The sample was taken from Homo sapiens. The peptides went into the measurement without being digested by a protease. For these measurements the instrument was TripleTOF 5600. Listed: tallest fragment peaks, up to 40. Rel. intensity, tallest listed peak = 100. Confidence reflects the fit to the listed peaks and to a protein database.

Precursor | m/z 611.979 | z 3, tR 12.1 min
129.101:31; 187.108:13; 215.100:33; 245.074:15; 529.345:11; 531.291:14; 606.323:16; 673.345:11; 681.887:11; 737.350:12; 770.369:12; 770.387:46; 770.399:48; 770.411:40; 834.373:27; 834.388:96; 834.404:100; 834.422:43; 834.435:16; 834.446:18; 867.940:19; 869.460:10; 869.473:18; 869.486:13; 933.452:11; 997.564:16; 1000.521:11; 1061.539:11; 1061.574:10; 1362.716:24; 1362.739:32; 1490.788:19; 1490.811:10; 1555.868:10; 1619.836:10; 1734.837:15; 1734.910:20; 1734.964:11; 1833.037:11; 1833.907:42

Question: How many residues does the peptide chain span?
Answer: 16 residues.

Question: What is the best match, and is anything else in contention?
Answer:
  VDEQTTVKVPMM(+15.99)NRLG (85%)
  VDEQTTVKVPM(+15.99)MNRLG (15%)

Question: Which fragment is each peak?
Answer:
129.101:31 unassigned; 187.108:13 a2; 215.100:33 b2; 245.074:15 unassigned; 529.345:11 unassigned; 531.291:14 y9++; 606.323:16 y5; 673.345:11 y12-NH3++; 681.887:11 y12++; 737.350:12 y6; 770.369:12 unassigned; 770.387:46 unassigned; 770.399:48 y7-CH4SO; 770.411:40 unassigned; 834.373:27 unassigned; 834.388:96 unassigned; 834.404:100 y7; 834.422:43 unassigned; 834.435:16 unassigned; 834.446:18 unassigned; 867.940:19 y15++; 869.460:10 unassigned; 869.473:18 y8-CH4SO; 869.486:13 unassigned; 933.452:11 y8; 997.564:16 y9-CH4SO; 1000.521:11 b9; 1061.539:11 unassigned; 1061.574:10 y9; 1362.716:24 y12; 1362.739:32 unassigned; 1490.788:19 y13; 1490.811:10 unassigned; 1555.868:10 unassigned; 1619.836:10 y14; 1734.837:15 y15; 1734.910:20 unassigned; 1734.964:11 unassigned; 1833.037:11 unassigned; 1833.907:42 unassigned

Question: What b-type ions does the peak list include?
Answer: b2 and b9.